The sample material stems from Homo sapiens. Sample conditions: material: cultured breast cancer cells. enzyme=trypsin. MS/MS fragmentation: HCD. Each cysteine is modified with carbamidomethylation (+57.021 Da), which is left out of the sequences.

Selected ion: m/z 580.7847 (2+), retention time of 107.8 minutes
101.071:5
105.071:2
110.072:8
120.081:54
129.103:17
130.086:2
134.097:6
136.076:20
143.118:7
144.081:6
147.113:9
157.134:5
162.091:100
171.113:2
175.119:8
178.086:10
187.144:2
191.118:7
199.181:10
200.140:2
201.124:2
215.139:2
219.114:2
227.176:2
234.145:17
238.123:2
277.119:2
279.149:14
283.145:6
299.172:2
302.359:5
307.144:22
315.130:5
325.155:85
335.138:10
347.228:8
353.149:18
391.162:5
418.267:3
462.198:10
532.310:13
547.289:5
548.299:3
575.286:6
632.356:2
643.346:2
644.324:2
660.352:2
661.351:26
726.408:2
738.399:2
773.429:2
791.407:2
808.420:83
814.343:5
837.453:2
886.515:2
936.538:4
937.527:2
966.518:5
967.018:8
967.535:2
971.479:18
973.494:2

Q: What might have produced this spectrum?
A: (+42.01)-FYFENALSK
Match confidence: 99%
Also possible: -

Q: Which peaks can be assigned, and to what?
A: imm F = 120.08, y_1-H2O = 129.10, y_1-NH3 = 130.09, imm Y = 136.08, y_1 = 147.11, a_1 = 162.09, y_4-NH3++ = 201.12, y_2 = 234.15, internal FE = 277.12, internal NAL = 299.17, internal ENA = 315.13, a_2 = 325.16, b_2-H2O = 335.14, y_3 = 347.23, b_2 = 353.15, internal FEN = 391.16, y_4 = 418.27, internal FENA = 462.20, y_5 = 532.31, y_6-H2O = 643.35, y_6-NH3 = 644.32, y_6 = 661.35, y_7 = 808.42, b_6 = 814.34, y_8 = 971.48

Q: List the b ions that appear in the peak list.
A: b2 and b6.

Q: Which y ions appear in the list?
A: y1, y2, y3, y4, y5, y6, y7 and y8.

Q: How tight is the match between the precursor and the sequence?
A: The calculated value is m/z 580.7848, and the resulting error is -0.1 ppm.